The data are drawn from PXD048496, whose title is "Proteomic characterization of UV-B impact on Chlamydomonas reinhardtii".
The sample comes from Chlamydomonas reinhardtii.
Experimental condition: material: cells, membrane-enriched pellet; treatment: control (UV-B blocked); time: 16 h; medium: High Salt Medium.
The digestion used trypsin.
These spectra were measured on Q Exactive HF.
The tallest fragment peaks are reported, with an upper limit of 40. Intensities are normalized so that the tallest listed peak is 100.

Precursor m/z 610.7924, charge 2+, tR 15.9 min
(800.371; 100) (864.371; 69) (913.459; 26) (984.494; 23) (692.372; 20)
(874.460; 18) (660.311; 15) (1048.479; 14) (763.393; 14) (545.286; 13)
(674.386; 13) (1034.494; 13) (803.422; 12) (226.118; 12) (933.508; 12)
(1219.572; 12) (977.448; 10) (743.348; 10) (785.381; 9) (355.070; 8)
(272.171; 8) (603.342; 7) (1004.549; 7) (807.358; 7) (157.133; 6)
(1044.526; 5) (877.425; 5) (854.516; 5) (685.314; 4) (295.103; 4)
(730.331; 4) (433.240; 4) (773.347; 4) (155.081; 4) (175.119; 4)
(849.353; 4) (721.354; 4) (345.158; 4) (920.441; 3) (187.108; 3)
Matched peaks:
175.119  y1
272.171  y2
545.286  y4
660.311  y5
807.358  y6
864.371  y7
977.448  y8
1048.479  y9
743.348  y6-64
800.371  y7-64
913.459  y8-64
984.494  y9-64
155.081  b2-18
226.118  b3-18
Rank 1: ATAIGM[+15.9949]DC[+57.0215]IPR, very strong, 99%
Mods: oxidation on M6 and carbamidomethylation on C8; Molecular formula: C49H85N15O17S2; Share of listed intensity explained: 60%; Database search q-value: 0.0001; From protein: NAD(P) transhydrogenase, mitochondrial (CHLRE_01g054500v5, A8JCP5); Residues: 179-189; Measured neutral mass: 1219.570 Da; Order not fixed by the main ion series: A1-T2, C8-I9